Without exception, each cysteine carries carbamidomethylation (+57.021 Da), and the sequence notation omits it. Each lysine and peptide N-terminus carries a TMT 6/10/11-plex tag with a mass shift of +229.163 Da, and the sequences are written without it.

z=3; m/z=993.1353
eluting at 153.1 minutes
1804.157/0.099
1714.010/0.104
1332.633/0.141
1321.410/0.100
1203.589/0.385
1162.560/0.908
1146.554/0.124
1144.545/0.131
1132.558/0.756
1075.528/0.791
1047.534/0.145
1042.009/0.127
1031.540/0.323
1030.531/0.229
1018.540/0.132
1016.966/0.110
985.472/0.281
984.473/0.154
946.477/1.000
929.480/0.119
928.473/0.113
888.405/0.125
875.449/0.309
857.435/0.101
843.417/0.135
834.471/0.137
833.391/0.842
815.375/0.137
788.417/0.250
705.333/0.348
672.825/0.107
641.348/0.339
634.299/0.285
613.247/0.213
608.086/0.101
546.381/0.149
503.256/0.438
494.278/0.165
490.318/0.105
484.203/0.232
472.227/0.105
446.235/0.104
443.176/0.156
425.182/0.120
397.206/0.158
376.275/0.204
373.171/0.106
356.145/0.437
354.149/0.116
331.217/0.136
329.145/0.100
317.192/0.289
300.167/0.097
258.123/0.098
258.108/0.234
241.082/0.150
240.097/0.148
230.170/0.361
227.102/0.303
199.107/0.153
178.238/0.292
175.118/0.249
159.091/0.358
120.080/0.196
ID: TYFFSAESPEEQEAWIQAMGEAAR
Probability: 99%
Next best: none
Mods: only the fixed ones
Molecular formula: C130[13C]4H194N31[15N]O43S
Intensity explained: 75%
Bond coverage: 18 of 23
Source protein: Pleckstrin homology domain containing A6 (PLEKHA6, A0ABI7Z532)
Taxon: Felis catus
Order taken from the database: P9-Q12, W15-I16
Matched peaks: F immonium = 120.080 | W immonium = 159.091 | y1 = 175.118 | internal PE-CO = 199.107 | internal PE = 227.102 | intact tag = 230.170 | internal EQ-H2O = 240.097 | internal EQ = 258.108 | internal AW = 258.123 | y3-NH3 = 300.167 | y3 = 317.192 | internal QEA = 329.145 | b1 = 331.217 | internal PEE = 356.145 | internal ESPE = 443.176 | y4 = 446.235 | internal PEEQ = 484.203 | b2 = 494.278 | y5 = 503.256 | internal PEEQE = 613.247 | y6 = 634.299 | b3 = 641.348 | y7 = 705.333 | b4 = 788.417 | y8-H2O = 815.375 | y8 = 833.391 | b5-H2O = 857.435 | b5 = 875.449 | b6-H2O = 928.473 | b6-H2O+i = 929.480 | b6 = 946.477 | a7 = 1047.534 | b7 = 1075.528 | y10 = 1132.558 | b8-H2O = 1144.545 | b8 = 1162.560 | y11 = 1203.589 | y12 = 1332.633

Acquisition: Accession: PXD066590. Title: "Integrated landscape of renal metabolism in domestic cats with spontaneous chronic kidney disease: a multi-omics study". Sample origin: Felis catus. Sample details: material: kidney cortex. Proteolysis: trypsin. The mass spectrometer used for acquisition was Orbitrap Fusion Lumos.